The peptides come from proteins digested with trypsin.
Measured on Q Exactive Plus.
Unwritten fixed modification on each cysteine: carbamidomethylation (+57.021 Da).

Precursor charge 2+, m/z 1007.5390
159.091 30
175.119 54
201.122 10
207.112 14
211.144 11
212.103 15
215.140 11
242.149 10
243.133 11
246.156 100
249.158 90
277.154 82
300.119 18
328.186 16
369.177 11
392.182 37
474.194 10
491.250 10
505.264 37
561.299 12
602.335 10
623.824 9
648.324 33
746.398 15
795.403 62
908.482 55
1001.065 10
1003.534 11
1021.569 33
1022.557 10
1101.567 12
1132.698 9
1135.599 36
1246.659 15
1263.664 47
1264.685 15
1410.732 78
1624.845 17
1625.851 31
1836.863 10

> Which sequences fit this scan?
LYLDVFQNLLFSSLDAR
Reliability: 99%
Other contenders: none in contention

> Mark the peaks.
- 175.119: y(1)+
- 201.122: SL internal
- 246.156: y(2)+
- 249.158: a(2)+
- 277.154: b(2)+
- 328.186: LDV internal
- 392.182: YLD internal
- 491.250: YLDV internal
- 505.264: b(4)+
- 561.299: y(5)+
- 623.824: y(11)-NH3++
- 648.324: y(6)+
- 746.398: y(13)-H2O++
- 795.403: y(7)+
- 908.482: y(8)+
- 1021.569: y(9)+
- 1135.599: y(10)+
- 1263.664: y(11)+
- 1410.732: y(12)+
- 1624.845: y(14)+
- 1625.851: y(14)+ 13C